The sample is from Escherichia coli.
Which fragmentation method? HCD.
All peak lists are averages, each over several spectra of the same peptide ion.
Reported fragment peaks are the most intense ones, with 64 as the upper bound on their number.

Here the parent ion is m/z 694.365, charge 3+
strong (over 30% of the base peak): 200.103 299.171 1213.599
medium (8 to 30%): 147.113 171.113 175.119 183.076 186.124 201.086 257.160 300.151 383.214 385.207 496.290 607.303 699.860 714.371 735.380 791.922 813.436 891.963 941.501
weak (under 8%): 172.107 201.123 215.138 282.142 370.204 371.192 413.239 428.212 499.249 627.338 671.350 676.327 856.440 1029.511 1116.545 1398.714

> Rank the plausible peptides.
* AQVAQ(deam)IAGKPSSEVSMIHAR	0.99

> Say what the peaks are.
200.103: b2, 1213.599: y11, 299.171: b3, 183.076: b2-NH3, 186.124: internal-GK, 714.371: y6, 175.119: y1, 891.963: y17++, 257.160: internal-AGK, 941.501: y18++, 607.303: y11++, 735.380: y14++, 201.086: internal-AQ(deam), 300.151: internal-VAQ(deam), 791.922: y15++, 383.214: y3, 171.113: internal-VA, 699.860: y13++, 813.436: y7, 385.207: internal-AQ(deam)IA, 856.440: y16++, 1116.545: y10, 671.350: y12++, 1398.714: y13, 499.249: b5, 370.204: b4, 371.192: internal-Q(deam)IAG, 627.338: y5, 1029.511: y9, 282.142: b3-NH3, 428.212: internal-QVAQ(deam), 413.239: internal-VAQ(deam)I, 172.107: a2

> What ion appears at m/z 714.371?
That peak, m/z 714.371, is y6: the last 6 residues (SMIHAR), charge 1+.

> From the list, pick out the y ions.
y1, y3, y5, y6, y7, y9, y10, y11, y12, y13, y14, y15, y16, y17 and y18.

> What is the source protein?
Osmotically-inducible putative lipoprotein OsmE (osmE, P0ADB1), residues 46 to 65.

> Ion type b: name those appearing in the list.
b2, b3, b4 and b5.